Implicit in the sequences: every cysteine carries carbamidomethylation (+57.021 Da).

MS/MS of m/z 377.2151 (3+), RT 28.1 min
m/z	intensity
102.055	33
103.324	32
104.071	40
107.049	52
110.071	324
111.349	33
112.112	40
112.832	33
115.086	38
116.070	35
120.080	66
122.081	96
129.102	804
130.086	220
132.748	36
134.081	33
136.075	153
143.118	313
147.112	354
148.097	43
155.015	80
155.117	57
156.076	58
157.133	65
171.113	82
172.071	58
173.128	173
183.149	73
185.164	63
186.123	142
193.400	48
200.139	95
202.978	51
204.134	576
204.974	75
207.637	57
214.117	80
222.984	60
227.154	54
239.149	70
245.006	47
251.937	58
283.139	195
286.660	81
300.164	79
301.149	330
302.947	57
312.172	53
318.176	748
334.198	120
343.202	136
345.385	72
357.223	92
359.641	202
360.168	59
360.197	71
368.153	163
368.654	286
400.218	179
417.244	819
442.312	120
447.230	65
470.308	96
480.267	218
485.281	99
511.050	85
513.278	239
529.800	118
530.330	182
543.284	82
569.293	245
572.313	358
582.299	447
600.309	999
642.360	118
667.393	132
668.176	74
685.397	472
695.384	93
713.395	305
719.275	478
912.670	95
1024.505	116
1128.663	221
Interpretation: AVREGSLVNGK
Posterior probability: 0.99
Also possible: nothing close
Modified residues: none
Calculated mass: 1128.6251 Da
Precursor error: -1.5 ppm
Bonds covered: 8 of 10
Protein: Fanconi anemia group I protein (FANCI, Q9NVI1)
Taxon: Homo sapiens
Residues whose order the peaks leave open: R3-G5
Fragment assignments: y1 147.112, y2 204.134, y3 318.176, y4 417.244, y5 530.330, y9^2 480.267, y10^2 529.800, b2 171.113, b5 513.278, b6 600.309, b7 713.395, y1-18 129.102, y1-17 130.086, y2-18 186.123, y3-18 300.164, y3-17 301.149, y4-17 400.218, b6-18 582.299, b7-18 695.384, a2 143.118, a5 485.281, a6 572.313, a7 685.397, int NG 172.071, int VN 214.117, immonium E 102.055

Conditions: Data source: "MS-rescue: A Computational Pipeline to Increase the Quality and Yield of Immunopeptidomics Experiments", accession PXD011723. The sample originates from Homo sapiens. Experimental condition: strain: Jurkat; material: cells; health: T-cell acute lymphoblastic leukemia; treatment: lysis with sodium deoxycholate; dose: 0.25% (w/v); extract: HLA class I immunoprecipitation (W6/32); fraction: pooled odd fractions. The experiment did not involve protease digestion of the sample. Instrument for these spectra: Orbitrap Fusion Lumos.